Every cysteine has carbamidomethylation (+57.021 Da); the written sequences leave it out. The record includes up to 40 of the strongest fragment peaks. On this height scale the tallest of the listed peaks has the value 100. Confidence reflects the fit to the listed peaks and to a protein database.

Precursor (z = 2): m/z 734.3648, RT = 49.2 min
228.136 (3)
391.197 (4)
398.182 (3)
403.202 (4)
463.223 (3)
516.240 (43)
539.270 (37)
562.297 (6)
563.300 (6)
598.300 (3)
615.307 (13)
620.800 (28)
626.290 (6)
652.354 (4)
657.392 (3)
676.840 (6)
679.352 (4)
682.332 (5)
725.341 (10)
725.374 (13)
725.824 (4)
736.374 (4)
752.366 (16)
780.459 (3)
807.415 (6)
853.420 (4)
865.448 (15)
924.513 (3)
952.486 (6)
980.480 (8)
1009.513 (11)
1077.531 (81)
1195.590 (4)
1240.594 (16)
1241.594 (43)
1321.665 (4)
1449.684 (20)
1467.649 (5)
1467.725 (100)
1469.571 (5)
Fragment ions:
1467.725 → prec
1077.531 → y9
516.240 → y4
539.270 → y9 2+
620.800 → y10 2+
752.366 → y6
1240.594 → y10
865.448 → y7
615.307 → y5
980.480 → y8
562.297 → internal-PDLHV
952.486 → b8
853.420 → b7
391.197 → b3
228.136 → b2
Peptide matches: {"NIYPDLHVPEDR": "70%", "NIYPDIHVPEDR": "25%"}
The sequence fits with Ile and with Leu.
Observed mass: 1466.715 Da

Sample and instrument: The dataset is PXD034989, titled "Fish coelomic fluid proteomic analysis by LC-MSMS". The enzyme used for digestion was trypsin. Instrument used: timsTOF Pro.